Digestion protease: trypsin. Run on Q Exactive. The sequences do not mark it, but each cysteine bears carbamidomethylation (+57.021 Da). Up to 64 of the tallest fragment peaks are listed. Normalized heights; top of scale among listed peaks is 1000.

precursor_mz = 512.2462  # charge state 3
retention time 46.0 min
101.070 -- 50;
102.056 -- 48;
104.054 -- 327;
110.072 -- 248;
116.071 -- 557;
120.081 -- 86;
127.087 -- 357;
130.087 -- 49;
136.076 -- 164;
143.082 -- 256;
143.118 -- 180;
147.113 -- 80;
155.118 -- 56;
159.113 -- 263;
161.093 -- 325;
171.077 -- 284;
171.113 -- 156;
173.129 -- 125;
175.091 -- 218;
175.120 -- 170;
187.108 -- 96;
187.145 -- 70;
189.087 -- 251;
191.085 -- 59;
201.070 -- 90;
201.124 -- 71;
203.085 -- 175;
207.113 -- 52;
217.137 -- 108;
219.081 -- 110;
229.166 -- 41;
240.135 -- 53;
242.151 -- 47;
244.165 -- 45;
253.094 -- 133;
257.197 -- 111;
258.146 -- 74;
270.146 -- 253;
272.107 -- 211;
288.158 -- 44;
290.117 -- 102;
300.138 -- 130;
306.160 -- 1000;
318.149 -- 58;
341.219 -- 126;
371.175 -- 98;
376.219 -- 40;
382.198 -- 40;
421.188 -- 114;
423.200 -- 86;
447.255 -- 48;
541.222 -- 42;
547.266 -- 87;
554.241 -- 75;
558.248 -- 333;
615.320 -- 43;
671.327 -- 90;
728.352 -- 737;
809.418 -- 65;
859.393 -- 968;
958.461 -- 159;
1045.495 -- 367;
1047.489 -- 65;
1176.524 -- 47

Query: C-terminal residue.
Arginine, R.

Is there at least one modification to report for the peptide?
No, none to report.

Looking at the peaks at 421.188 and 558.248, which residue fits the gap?
The residue matching the gap of 137.060 is histidine (H), residue mass 137.059.

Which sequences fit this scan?
1) STVAMSVMGLHDMR, 99%

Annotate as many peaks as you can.
175.120 → y1
306.160 → y2
421.188 → y3
558.248 → y4
671.327 → y5
728.352 → y6
859.393 → y7
958.461 → y8
1045.495 → y9
189.087 → b2
288.158 → b3
541.222 → y4-NH3
171.077 → b2-H2O
270.146 → b3-H2O
161.093 → a2
143.118 → int. VA-CO
159.113 → int. SV-CO
171.113 → int. VA
173.129 → int. TV-CO
175.091 → int. AM-CO
187.108 → int. SV
191.085 → int. MS-CO
201.070 → int. MS-H2O
201.124 → int. TV
203.085 → int. AM
219.081 → int. MS
253.094 → int. HD
272.107 → int. AMS-H2O
290.117 → int. AMS
300.138 → int. MSV-H2O
318.149 → int. MSV
423.200 → int. GLHD
104.054 → immonium M
110.072 → immonium H

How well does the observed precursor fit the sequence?
Taking 512.2440 as the calculated m/z, the error equals +4.3 ppm.

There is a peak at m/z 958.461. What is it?
mz=958.461; ion=y8; description=the last 8 residues (VMGLHDMR), charge 1+

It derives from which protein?
Oligopeptide/dipeptide ABC transporter, ATP-binding protein domain (HMPREF9195_01697, A0AA87TFU5, Treponema medium), residues 50 to 63.